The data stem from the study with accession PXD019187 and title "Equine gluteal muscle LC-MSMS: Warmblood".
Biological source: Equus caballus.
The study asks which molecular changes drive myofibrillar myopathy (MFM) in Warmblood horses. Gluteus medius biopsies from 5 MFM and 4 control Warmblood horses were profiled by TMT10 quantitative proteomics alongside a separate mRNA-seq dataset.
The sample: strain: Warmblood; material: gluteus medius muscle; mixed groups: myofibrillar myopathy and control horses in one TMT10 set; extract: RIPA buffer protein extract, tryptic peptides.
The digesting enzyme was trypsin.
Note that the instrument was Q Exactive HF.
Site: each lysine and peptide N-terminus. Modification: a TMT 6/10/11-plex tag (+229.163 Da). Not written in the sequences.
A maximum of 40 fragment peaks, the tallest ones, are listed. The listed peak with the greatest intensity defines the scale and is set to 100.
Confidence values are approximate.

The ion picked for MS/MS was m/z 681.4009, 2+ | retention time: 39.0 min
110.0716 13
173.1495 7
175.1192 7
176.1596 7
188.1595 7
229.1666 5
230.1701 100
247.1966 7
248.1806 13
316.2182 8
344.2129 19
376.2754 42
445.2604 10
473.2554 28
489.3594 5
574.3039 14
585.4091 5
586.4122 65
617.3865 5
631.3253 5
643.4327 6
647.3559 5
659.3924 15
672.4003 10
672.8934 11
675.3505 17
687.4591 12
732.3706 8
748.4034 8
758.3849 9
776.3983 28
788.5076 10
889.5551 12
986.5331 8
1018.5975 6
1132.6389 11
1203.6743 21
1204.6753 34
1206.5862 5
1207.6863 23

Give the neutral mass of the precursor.
The m/z less the proton mass (1.00728), all multiplied by 2, is 1360.787 Da.

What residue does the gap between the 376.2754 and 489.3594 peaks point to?
The spacing comes out at 113.0840. That corresponds to leucine or isoleucine (L/I), residue mass 113.0841.

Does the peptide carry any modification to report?
The answer is no.

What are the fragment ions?
376.28 [y1], 489.36 [y2], 586.41 [y3], 687.46 [y4], 788.51 [y5], 889.56 [y6], 1018.60 [y7], 344.21 [b1], 473.26 [b2], 574.30 [b3], 675.35 [b4], 776.40 [b5], 986.53 [b7], 758.38 [b5-H2O], 316.22 [a1], 445.26 [a2], 647.36 [a4], 748.40 [a5], 672.40 [prec-H2O(2+)], 672.89 [prec-NH3(2+)], 230.17 [cleaved tag]

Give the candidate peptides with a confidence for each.
NETTTPLK
Conf.: confident

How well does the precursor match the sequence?
The expected m/z is 681.4057, making the error -7.0 ppm.